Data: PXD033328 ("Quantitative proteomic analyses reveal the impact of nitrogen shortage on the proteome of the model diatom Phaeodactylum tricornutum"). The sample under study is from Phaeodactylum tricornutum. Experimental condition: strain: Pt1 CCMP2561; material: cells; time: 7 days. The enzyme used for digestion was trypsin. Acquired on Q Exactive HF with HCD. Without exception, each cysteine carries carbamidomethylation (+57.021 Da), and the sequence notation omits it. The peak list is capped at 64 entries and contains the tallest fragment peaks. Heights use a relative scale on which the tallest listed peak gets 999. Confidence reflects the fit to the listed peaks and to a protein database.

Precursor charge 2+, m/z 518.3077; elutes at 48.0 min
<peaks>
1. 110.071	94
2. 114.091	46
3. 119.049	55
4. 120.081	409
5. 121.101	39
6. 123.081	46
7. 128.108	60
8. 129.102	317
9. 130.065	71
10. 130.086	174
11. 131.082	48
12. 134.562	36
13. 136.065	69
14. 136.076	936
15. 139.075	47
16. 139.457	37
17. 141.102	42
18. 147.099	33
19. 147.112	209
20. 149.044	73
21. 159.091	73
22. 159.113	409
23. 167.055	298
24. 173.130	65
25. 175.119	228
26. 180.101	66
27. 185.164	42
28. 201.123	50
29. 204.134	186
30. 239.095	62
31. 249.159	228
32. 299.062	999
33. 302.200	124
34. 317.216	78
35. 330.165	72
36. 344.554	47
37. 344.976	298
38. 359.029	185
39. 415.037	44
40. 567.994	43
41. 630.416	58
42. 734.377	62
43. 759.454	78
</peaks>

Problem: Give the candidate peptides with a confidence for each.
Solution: IYETVILGK
Confidence in the match: very high

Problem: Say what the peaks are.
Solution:
| m/z | ion |
|---|---|
| 136.076 | imm(Y) |
| 129.102 | y1-H2O |
| 249.159 | a2 |
| 147.112 | y1 |
| 204.134 | y2 |
| 130.086 | y1-NH3 |
| 759.454 | y7 |
| 317.216 | y3 |
| 330.165 | int ETV |
| 630.416 | y6 |

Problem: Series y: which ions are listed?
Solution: y1, y2, y3, y6 and y7.